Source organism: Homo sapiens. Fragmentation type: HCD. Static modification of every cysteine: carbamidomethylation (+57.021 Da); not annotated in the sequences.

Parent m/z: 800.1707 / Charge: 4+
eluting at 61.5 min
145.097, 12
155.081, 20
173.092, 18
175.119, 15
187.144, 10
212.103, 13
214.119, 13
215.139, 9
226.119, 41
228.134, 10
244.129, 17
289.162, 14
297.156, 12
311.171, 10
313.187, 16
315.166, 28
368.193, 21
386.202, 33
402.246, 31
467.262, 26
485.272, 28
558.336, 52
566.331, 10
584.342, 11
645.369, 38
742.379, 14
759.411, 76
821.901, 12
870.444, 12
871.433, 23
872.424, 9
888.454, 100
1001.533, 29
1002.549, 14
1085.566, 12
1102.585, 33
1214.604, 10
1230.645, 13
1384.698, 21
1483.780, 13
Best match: ATAAAVVAEEDTELRDLLVQTLENSGVLNR (0.99)
Mass error: -1.2 ppm
Species: Homo sapiens
Neutral mass: 3196.654 Da
Residues whose order the peaks leave open: A1-T2, A8-D16, L17-V19, G26-V27
Fragment annotation:
175.12 → y1
289.16 → y2
402.25 → y3
558.34 → y5
645.37 → y6
759.41 → y7
888.45 → y8
1001.53 → y9
1102.59 → y10
1230.65 → y11
173.09 → b2
244.13 → b3
315.17 → b4
386.20 → b5
485.27 → b6
584.34 → b7
821.90 → b16^2+
742.38 → y7-17
870.44 → y8-18
871.43 → y8-17
1085.57 → y10-17
155.08 → b2-18
226.12 → b3-18
297.16 → b4-18
368.19 → b5-18
467.26 → b6-18
566.33 → b7-18
145.10 → a2
187.14 → int TL-28
214.12 → int AAA
215.14 → int TL
228.13 → int VQ
313.19 → int AAAV